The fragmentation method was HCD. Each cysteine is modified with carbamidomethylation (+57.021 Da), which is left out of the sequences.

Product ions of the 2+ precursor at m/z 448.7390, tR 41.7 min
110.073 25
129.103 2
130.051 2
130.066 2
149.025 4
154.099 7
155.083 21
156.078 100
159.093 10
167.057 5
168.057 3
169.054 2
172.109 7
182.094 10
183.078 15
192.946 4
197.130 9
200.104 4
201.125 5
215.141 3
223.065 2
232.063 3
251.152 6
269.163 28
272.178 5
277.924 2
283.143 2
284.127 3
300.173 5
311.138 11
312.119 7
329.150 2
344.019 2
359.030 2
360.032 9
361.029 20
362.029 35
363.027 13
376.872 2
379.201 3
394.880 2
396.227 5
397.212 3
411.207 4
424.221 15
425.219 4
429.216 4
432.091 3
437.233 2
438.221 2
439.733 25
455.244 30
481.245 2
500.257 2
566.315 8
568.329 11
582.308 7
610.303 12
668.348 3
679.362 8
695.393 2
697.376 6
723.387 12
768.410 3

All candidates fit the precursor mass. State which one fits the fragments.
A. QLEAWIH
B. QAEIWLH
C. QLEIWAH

B. The b and y ion matches total 4 for A, 8 for B and 2 for C.

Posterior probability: 99%
Fragment matches: y1 (156.078), y2 (269.163), y3 (455.244), y4 (568.329), y5 (697.376), y6 (768.410), b2 (200.104), b3 (329.150), y2-H2O (251.152), y3-H2O (437.233), y5-H2O (679.362), b2-H2O (182.094), b2-NH3 (183.078), b3-H2O (311.138), b3-NH3 (312.119), b4-H2O (424.221), b5-H2O (610.303), b6-H2O (723.387), a2 (172.109), precursor-H2O^2 (439.733), int IW-CO (272.178), int IW (300.173), int EIW-H2O (411.207), int EIW (429.216), int AEIW (500.257), H immonium (110.073), W immonium (159.093)